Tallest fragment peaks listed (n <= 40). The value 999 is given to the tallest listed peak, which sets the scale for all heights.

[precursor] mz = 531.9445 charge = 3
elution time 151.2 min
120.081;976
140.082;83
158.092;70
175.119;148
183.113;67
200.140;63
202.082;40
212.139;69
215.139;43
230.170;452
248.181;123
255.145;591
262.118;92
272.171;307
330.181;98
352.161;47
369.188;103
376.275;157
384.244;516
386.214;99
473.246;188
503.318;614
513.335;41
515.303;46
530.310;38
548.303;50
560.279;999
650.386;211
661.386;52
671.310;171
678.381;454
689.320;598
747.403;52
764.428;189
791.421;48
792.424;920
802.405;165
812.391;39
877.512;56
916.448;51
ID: [+229.1629]-PGFFNLESSNPR
Confidence: 99%
Formula: C69[13C]4H109N18[15N]O21
Error: -2.1 ppm
Intensity explained: 87%
Bond coverage: 9 of 11
Protein match: Laminin subunit gamma-1 (LAMC1, P11047)
Observed mass: 1592.812 Da
Order not fixed by the main ion series: P1-G2
Annotation: {"120.081": "Imm-F", "158.092": "y1-NH3+", "175.119": "y1+", "202.082": "internal SN", "230.170": "whole tag", "255.145": "y2-NH3+", "262.118": "internal FN", "272.171": "y2+", "369.188": "y3-NH3+", "384.244": "b2+", "386.214": "y3+", "473.246": "y4+", "503.318": "a3+", "560.279": "y5+", "650.386": "a4+", "671.310": "y6-H2O+", "678.381": "b4+", "689.320": "y6+", "764.428": "a5+", "792.424": "b5+", "802.405": "y7+", "916.448": "y8+"}

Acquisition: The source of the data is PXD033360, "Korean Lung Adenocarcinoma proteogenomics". The sample was sourced from Homo sapiens. Sample conditions: material: lung tissue; clinical group: never-smoker lung adenocarcinoma without EGFR or ALK alteration; extract: tryptic peptides, high-pH reversed-phase fraction, global proteome; fraction: 16. Protein cleavage by trypsin. Instrument: Q Exactive (fragmentation by HCD).